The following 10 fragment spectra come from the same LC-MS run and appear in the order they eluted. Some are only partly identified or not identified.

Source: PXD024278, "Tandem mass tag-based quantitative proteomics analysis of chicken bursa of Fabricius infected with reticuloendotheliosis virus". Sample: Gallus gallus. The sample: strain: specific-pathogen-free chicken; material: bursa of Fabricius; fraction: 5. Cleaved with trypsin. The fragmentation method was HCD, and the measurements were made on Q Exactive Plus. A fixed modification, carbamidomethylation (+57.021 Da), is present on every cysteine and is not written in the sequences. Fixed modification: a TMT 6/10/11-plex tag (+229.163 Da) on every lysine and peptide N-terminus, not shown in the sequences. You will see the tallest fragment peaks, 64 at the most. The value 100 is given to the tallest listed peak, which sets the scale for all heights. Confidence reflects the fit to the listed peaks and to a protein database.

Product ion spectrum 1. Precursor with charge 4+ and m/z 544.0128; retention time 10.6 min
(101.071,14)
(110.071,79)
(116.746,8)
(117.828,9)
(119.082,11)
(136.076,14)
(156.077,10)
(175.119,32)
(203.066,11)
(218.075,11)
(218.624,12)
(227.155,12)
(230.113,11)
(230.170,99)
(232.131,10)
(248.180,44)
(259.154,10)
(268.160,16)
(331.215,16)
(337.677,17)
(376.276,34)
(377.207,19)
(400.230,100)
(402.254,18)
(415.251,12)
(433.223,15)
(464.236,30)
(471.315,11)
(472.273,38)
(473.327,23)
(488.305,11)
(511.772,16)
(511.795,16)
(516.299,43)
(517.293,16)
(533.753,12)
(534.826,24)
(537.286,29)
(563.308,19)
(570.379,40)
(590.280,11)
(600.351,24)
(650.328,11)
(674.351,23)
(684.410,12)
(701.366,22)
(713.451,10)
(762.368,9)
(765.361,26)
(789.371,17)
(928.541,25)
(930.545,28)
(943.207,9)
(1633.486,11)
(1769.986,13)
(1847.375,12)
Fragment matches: y3 at 400.230, whole tag at 230.170, Imm-H at 110.071, y1 at 175.119, b2 at 464.236, y4 at 537.286, b5 at 765.361, y5 at 674.351, b5-CH4SO at 701.366, b3 at 563.308, b1 at 377.207, y5++ at 337.677, y6 at 789.371, Imm-Y at 136.076, Imm-Q at 101.071, y8++ at 533.753, b4 at 650.328, y9++ at 590.280
Candidates, best first:
  M[+15.9949]SVSDTQLNYN[+0.9840]HHPQR (98%)

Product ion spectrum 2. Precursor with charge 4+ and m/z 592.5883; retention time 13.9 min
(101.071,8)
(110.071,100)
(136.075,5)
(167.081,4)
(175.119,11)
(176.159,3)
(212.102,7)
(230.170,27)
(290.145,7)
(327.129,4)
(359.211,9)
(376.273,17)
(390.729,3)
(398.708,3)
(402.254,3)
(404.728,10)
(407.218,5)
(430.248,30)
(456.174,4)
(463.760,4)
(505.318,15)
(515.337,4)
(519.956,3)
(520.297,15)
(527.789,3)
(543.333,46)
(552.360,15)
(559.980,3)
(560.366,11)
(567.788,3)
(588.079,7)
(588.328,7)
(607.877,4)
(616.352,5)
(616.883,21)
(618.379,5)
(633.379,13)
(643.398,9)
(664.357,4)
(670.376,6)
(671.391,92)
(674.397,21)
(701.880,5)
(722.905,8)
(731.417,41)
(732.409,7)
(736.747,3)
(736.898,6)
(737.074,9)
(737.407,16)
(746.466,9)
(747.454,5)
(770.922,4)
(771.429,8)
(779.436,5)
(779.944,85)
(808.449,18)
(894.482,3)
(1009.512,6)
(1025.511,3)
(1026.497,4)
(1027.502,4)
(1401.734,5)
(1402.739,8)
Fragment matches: Imm-H at 110.071, b4 at 671.391, y9++ at 779.944, b3 at 543.333, y8++ at 731.417, b2 at 430.248, whole tag at 230.170, y7++ at 674.397, y6++ at 616.883, b5 at 808.449, y1 at 376.273, y2 at 505.318, y9+++ at 520.297, y5++ at 552.360, y3 at 633.379, b5++ at 404.728, y4 at 746.466, a4 at 643.398, b1 at 359.211, Imm-Q at 101.071, y8-NH3++ at 722.905, y9-NH3++ at 771.429, internal PN at 212.102, precursor-NH3++++ M+1 at 588.328, precursor-NH3++++ at 588.079, y3-NH3 at 616.352, a3 at 515.337, y6-H2O++ at 607.877, internal PNDE at 456.174, internal PND at 327.129, b13+++ at 664.357, a2 at 402.254, b8++ at 567.788
Candidates, best first:
  EAIQHPNDEKLQEK isolated at M+1 (99%)

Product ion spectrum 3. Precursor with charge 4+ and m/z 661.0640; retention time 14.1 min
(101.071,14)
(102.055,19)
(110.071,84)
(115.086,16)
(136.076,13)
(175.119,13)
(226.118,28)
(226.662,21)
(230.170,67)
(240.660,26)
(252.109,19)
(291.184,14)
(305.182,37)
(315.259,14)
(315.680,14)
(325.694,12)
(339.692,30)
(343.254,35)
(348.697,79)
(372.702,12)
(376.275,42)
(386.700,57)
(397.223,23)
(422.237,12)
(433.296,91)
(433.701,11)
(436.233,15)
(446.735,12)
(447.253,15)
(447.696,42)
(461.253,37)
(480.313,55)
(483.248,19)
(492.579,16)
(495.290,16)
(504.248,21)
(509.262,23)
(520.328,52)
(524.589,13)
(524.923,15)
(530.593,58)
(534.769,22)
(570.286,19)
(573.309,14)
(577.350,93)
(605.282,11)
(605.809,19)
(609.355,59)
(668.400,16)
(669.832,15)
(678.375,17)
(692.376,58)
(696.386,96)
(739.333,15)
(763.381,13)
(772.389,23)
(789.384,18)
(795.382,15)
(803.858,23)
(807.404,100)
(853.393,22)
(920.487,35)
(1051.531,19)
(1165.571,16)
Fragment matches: Imm-H at 110.071, whole tag at 230.170, b5++ at 386.700, b5 at 772.389, y8++ at 504.248, Imm-E at 102.055, b3 at 495.290, b6++ at 436.233, Imm-Y at 136.076, y1 at 175.119, y7++ at 446.735, y10++ at 605.282
Candidates, best first:
  HAGYNVVEM[+15.9949]NASDDRSPETFR isolated at M+1 (85%)

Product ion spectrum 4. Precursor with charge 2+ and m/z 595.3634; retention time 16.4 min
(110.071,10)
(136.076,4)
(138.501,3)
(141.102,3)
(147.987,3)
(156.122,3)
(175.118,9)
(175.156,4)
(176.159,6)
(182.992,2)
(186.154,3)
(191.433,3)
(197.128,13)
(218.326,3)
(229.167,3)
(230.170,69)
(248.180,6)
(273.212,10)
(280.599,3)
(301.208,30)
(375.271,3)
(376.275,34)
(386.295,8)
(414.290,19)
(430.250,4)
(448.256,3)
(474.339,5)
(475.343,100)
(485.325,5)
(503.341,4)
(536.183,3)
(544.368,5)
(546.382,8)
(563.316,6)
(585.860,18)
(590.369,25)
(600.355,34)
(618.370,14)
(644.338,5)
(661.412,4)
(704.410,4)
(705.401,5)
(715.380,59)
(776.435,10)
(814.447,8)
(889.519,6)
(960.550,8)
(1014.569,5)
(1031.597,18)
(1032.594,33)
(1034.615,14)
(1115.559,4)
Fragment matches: y2 at 475.343, whole tag at 230.170, b5 at 715.380, b4 at 600.355, y1 at 376.275, b1 at 301.208, y3 at 590.369, b2 at 414.290, a1 at 273.212, y5 at 776.435, b6 at 814.447, a2 at 386.295, y6 at 889.519, b3 at 485.325, y4 at 705.401
Candidates, best first:
  AIADN[+0.9840]VK (99%)

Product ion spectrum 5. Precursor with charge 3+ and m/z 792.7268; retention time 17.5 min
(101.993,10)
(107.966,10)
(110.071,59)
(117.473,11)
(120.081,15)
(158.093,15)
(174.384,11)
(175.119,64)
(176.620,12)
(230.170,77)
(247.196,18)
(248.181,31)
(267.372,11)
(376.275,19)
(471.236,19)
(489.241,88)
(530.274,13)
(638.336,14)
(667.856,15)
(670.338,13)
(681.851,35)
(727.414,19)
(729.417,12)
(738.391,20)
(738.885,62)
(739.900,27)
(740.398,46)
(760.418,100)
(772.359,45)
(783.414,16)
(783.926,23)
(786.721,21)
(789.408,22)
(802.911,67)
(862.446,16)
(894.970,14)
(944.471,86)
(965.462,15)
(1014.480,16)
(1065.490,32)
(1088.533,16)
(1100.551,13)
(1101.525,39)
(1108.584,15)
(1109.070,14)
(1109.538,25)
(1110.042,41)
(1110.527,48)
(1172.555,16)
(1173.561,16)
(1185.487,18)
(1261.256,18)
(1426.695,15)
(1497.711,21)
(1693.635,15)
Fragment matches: y4 at 489.241, b15++ at 944.471, whole tag at 230.170, b12++ at 802.911, y1 at 175.119, y7 at 772.359, y10 at 1101.525, b10++ at 681.851, y14 at 1497.711, precursor-H2O+++ at 786.721, b11++ at 738.391, y4-H2O at 471.236, y9 at 1014.480, y11 M+1 at 1173.561, b7-NH3 at 1088.533, y11 at 1172.555, y1-NH3 at 158.093, b9++ at 638.336
Candidates, best first:
  W[+31.9898]SSTRPEVASIEPADQGER (35%)

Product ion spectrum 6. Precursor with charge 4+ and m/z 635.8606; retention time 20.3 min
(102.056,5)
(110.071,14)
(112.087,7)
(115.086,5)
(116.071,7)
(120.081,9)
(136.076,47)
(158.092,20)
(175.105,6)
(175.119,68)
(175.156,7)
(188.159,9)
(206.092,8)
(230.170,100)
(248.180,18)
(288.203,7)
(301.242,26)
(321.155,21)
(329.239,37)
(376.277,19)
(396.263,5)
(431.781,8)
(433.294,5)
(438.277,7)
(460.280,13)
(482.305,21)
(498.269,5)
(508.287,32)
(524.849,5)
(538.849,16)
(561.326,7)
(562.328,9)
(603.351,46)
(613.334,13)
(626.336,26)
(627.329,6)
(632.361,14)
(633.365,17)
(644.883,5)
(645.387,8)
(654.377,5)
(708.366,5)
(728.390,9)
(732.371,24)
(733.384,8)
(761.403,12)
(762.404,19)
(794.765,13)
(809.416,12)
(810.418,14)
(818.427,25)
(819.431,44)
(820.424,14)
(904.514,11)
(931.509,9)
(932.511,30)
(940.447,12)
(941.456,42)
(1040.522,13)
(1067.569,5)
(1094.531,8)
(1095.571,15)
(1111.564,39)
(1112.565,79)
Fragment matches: whole tag at 230.170, y8++ at 626.336, y10++ at 732.371, b5++ at 482.305, y1 at 376.277, b6++ at 538.849, Imm-F at 120.081, b8++ M+1 at 645.387, b4++ at 431.781, Imm-R-NH3 at 112.087, y5++ at 438.277, b8++ at 644.883, b3++ at 396.263, Imm-E at 102.056
Candidates, best first:
  KGFATIPDCSEETLRK isolated at M+1 (75%)

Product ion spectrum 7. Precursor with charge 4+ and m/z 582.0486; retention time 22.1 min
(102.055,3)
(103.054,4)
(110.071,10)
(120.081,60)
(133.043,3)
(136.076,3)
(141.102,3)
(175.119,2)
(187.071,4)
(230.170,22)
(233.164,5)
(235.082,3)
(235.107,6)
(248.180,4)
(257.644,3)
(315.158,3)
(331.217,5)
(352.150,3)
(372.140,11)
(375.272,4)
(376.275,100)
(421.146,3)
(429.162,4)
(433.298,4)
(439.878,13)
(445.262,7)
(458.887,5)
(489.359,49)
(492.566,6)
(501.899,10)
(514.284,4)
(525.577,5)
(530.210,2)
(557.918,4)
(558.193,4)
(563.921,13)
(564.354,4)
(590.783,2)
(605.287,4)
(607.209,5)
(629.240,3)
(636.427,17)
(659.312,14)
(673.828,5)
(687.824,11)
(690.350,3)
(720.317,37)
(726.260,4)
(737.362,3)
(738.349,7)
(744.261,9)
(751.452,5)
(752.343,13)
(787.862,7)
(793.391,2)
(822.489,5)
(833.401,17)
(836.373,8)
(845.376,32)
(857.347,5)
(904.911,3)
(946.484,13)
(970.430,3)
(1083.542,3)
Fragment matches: y1 at 376.275, Imm-F at 120.081, y2 at 489.359, b4 at 720.317, b13++ at 845.376, whole tag at 230.170, b5 at 833.401, y3 at 636.427, b9++ at 659.312, b13+++ at 563.921, b9+++ at 439.878, b11++ at 752.343, b6 at 946.484, internal HD[-18.0106]H at 372.140, b10++ at 687.824, Imm-H at 110.071, b11+++ at 501.899, b13-H2O++ at 836.373, b12++ at 787.862, b2 at 445.262, y5 at 822.489, b10+++ at 458.887, y4 at 751.452, b12+++ at 525.577, b1 at 331.217, b3 at 605.287, internal GE at 187.071, internal HD[-18.0106]HG at 429.162, y10++ at 690.350, internal HD[-18.0106] at 235.082, b7 at 1083.542, Imm-E at 102.055, internal D[-18.0106]HGE at 421.146, Imm-C(cam) at 133.043, b8++ at 590.783
Candidates, best first:
  TNCDLLHD[-18.0106]HGEADFLK (90%)

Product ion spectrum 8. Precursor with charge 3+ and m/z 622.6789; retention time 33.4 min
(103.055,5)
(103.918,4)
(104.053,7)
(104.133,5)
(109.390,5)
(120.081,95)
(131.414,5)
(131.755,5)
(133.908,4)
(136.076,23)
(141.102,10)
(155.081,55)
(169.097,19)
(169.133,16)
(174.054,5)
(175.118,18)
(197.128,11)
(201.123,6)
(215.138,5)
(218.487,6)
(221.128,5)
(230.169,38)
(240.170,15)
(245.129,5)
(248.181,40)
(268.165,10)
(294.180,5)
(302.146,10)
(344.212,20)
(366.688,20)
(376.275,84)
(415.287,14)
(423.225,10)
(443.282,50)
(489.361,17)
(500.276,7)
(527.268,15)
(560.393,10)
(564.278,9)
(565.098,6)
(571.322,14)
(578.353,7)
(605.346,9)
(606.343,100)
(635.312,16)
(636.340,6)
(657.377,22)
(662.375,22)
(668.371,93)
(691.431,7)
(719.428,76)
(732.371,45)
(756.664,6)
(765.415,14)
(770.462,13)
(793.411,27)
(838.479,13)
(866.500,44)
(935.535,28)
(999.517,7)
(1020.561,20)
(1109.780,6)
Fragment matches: b3 at 606.343, Imm-F at 120.081, y6-CH4SO at 668.371, b4 at 719.428, internal PG at 155.081, b2 at 443.282, y6 at 732.371, b5 at 866.500, whole tag at 230.169, y9-CH4SO at 935.535, Imm-Y at 136.076, b7 at 1020.561, y6++ at 366.688, b1 at 344.212, internal PA at 169.097, y1 at 175.118, y5 at 635.312, a2 at 415.287, y5-CH4SO at 571.322, y8-CH4SO at 838.479, y7++ at 423.225, internal PGI at 268.165, internal PA-CO at 141.102, y4 at 564.278, y9++ at 500.276, a3 at 578.353, Imm-M at 104.053, a4 at 691.431, y9 at 999.517, internal FP at 245.129
Candidates, best first:
  NVYIFPGIPALM[+15.9949]ER isolated at M+1 (99%)

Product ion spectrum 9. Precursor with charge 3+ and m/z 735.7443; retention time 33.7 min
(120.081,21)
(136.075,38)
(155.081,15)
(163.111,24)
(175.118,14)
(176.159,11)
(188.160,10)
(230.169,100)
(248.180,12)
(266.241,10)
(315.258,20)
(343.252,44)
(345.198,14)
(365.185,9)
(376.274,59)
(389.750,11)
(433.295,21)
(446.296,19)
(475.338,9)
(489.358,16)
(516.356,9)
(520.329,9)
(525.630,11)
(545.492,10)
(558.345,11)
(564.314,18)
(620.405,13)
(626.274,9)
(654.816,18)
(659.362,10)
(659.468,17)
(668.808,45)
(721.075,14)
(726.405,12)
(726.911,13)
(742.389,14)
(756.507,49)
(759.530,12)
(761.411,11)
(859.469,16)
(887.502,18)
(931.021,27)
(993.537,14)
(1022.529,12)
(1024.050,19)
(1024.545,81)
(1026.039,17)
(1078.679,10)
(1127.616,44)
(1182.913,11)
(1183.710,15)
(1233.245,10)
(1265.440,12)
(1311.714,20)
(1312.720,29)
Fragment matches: whole tag at 230.169, y1 at 376.274, y5 at 756.507, Imm-Y at 136.075, y15++ at 931.021, y14++ at 887.502, y4 at 659.468, b7 at 859.469, y2 at 489.358, y8 at 1183.710, b1 at 345.198, b6-H2O at 742.389, b8 at 1022.529, b5 at 659.362
Candidates, best first:
  DSGVATVYYEIPGLLK with a sodium ion in place of a proton (+21.982 Da); the site is not settled (90%)

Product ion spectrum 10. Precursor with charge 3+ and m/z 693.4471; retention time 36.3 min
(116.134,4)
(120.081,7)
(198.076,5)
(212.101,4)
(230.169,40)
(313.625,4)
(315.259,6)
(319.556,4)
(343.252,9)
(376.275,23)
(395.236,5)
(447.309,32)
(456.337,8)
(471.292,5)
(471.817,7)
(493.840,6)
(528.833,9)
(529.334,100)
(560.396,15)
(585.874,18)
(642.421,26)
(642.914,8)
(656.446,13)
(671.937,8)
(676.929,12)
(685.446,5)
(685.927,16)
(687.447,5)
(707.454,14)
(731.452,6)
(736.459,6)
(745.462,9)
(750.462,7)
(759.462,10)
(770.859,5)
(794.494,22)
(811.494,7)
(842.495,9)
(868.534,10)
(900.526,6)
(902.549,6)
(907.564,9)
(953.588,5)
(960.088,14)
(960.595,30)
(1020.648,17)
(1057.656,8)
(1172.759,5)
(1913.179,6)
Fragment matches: b5++ at 529.334, whole tag at 230.169, y2 at 447.309, b7++ at 642.421, y1 at 376.275, y5 at 794.494, b6++ at 585.874, y7 at 1020.648, b8++ at 685.927, y3 at 560.396, y4 at 707.454, b8-H2O++ at 676.929, b9++ at 759.462, b1 at 343.252, y6 at 907.564, b5 at 1057.656, b2 at 456.337, Imm-F at 120.081, y10++ at 811.494, b4++ at 471.817, b9-H2O++ at 750.462, a1 at 315.259, precursor-NH3+++ at 687.447
Candidates, best first:
  ILKEDILSFLAK isolated at M+1 (99%)